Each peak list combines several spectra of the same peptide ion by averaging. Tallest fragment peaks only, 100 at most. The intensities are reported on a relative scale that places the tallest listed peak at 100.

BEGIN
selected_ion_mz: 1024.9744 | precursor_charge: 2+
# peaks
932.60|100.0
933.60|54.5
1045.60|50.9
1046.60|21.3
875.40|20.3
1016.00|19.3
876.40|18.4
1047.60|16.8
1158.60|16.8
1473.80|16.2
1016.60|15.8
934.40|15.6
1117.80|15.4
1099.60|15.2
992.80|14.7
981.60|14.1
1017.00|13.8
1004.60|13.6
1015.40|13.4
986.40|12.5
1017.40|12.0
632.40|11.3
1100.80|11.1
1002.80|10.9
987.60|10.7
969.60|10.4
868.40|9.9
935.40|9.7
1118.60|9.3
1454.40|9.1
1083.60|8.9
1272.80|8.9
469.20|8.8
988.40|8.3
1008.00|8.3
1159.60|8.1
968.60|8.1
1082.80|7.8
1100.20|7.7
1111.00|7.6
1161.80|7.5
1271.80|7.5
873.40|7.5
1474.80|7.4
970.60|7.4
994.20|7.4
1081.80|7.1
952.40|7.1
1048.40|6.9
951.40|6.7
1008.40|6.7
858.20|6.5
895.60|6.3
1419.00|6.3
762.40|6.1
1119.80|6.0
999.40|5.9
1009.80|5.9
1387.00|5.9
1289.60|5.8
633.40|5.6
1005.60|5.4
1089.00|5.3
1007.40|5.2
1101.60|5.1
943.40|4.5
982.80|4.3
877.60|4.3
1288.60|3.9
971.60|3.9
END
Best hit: TNC[Carbamidomethyl]TVSDLIIGNEYM[Oxidation]FR (0.99)
Mods: carbamidomethylation on C3 and oxidation on M15 | Elemental formula: C87H137N23O30S2 | Intensity explained: 48% | Backbone bonds with an ion: 9 of 16 | Order not shown by the fragments: T1-V5, S6-D7, M15-R17
Peak assignments: 932.60 is y7 | 933.60 is y7 M+1 | 1045.60 is y8 | 1046.60 is y8 M+1 | 875.40 is y6 | 1016.00 is p-H2O 2+ | 1158.60 is y9 | 1473.80 is y12 | 1117.80 is b10 | 1099.60 is b10-H2O | 1004.60 is b9 | 632.40 is y4 | 469.20 is y3 | 1159.60 is y9 M+1 | 1271.80 is y10 | 873.40 is b8-H2O | 1474.80 is y12 M+1 | 633.40 is y4 M+1 | 1005.60 is b9 M+1 | 1288.60 is b12

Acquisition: The sample was sourced from Danio rerio. The spectra were recorded with CID fragmentation. MS2 resolution: low (0.5 m/z tolerance).